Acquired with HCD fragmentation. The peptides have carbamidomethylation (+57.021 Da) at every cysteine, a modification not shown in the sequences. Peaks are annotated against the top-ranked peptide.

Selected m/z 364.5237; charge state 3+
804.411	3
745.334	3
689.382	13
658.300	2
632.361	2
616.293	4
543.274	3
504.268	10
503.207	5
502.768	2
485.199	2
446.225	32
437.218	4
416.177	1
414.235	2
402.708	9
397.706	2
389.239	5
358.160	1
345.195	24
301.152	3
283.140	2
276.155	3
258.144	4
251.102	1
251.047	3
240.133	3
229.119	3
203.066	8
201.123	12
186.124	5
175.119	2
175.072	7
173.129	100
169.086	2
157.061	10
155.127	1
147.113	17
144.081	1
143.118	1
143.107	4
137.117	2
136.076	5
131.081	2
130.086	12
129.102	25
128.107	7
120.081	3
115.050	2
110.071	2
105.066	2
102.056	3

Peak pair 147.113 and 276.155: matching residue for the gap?
The two peaks differ by 129.042; this matches glutamate (E), residue mass 129.043.

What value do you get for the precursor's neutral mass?
With 1.00728 as the proton mass, (m/z − 1.00728) × 3 = 1090.549 Da.

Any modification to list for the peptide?
No modifications to list.

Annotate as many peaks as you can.
y1: 147.113
y2: 276.155
y3: 389.239
y4: 504.268
y5: 632.361
y6: 689.382
y6++: 345.195
y7: 804.411
y7++: 402.708
y8++: 446.225
y9++: 502.768
b2: 201.123
y1-H2O: 129.102
y1-NH3: 130.086
y2-H2O: 258.144
y8-H2O++: 437.218
a2: 173.129
internal SD-CO: 175.072
internal GK: 186.124
internal SD: 203.066
internal DL: 229.119
internal DGK: 301.152
internal DLE: 358.160
internal GKDL: 414.235
internal DGKD: 416.177
immonium E: 102.056

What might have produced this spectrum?
SISDGKDLEK
ID confidence: 99%
Alternative assignments: none

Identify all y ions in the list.
y1, y2, y3, y4, y5, y6, y7, y8 and y9.

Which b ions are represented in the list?
b2.